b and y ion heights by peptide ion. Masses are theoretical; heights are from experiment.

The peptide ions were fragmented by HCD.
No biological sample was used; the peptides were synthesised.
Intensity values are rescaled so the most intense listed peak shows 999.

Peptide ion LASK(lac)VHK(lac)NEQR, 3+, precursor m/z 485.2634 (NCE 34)
175.119 : 200 <y1>
185.128 : 228 <b2>
272.160 : 10 <b3>
303.178 : 328 <y2>
373.693 : 11 <y5^2+>
432.220 : 68 <y3>
442.223 : 538 <y6^2+>
491.757 : 234 <y7^2+>
546.263 : 369 <y4>
591.815 : 177 <y8^2+>
635.331 : 754 <y9^2+>
640.336 : 51 <b10^2+>
670.849 : 622 <y10^2+>
746.379 : 642 <y5>
883.438 : 999 <y6>
982.506 : 471 <y7>
1182.623 : 13 <y8>

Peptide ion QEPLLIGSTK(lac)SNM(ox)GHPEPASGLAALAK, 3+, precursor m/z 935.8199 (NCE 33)
147.113 : 161 <y1>
218.150 : 248 <y2>
258.108 : 342 <b2>
331.234 : 200 <y3>
355.161 : 109 <b3>
402.271 : 167 <y4>
468.245 : 93 <b4>
473.308 : 139 <y5>
581.329 : 226 <b5>
586.392 : 32 <y6>
643.414 : 58 <y7>
694.413 : 94 <b6>
730.446 : 96 <y8>
833.914 : 122 <y17^2+>
898.536 : 363 <y10>
933.973 : 129 <y18^2+>
984.496 : 148 <y19^2+>
1028.012 : 191 <y20^2+>
1038.507 : 75 <b19^2+>
1056.523 : 815 <y21^2+>
1113.065 : 359 <y22^2+>
1124.631 : 999 <y12>
1169.607 : 161 <y23^2+>
1261.690 : 94 <y13>
1274.676 : 117 <y25^2+>
1318.711 : 94 <y14>

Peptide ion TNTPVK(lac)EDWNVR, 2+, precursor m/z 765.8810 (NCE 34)
175.119 : 270 <y1>
216.098 : 559 <b2>
274.187 : 31 <y2>
317.146 : 100 <b3>
388.230 : 40 <y3>
509.751 : 87 <y7^2+>
559.285 : 31 <y8^2+>
574.310 : 367 <y4>
607.812 : 385 <y9^2+>
658.336 : 77 <y10^2+>
689.337 : 179 <y5>
818.379 : 431 <y6>
1018.495 : 694 <y7>
1117.564 : 252 <y8>
1214.616 : 999 <y9>
1315.664 : 139 <y10>

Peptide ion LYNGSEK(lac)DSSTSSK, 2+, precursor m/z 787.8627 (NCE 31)
147.113 : 172 <y1>
234.145 : 215 <y2>
277.155 : 729 <b2>
321.177 : 391 <y3>
391.198 : 183 <b3>
422.225 : 119 <y4>
448.219 : 80 <b4>
456.219 : 85 <y8^2+>
509.257 : 203 <y5>
520.741 : 52 <y9^2+>
564.257 : 44 <y10^2+>
592.768 : 30 <y11^2+>
596.289 : 582 <y6>
649.789 : 215 <y12^2+>
664.294 : 34 <b6>
671.294 : 7 <b12^2+>
711.316 : 833 <y7>
731.321 : 22 <y13^2+>
864.410 : 22 <b7>
911.432 : 595 <y8>
979.437 : 29 <b8>
1040.474 : 463 <y9>
1127.506 : 249 <y10>
1184.528 : 756 <y11>
1298.571 : 999 <y12>
1461.634 : 34 <y13>

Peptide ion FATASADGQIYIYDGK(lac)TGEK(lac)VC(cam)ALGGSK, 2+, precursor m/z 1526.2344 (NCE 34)
147.113 : 134 <y1>
219.113 : 326 <b2>
320.160 : 283 <b3>
348.188 : 999 <y4>
461.272 : 615 <y5>
532.309 : 320 <y6>
849.374 : 318 <b9>

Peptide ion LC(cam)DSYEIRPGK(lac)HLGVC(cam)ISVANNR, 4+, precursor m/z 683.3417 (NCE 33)
175.119 : 278 <y1>
289.162 : 27 <y2>
403.205 : 114 <y3>
474.242 : 416 <y4>
573.310 : 296 <y5>
601.819 : 296 <y11^2+>
660.342 : 999 <y6>
773.426 : 276 <y7>
979.467 : 118 <b16^2+>
1032.526 : 46 <y9>
1037.472 : 56 <b8>
1089.547 : 141 <y10>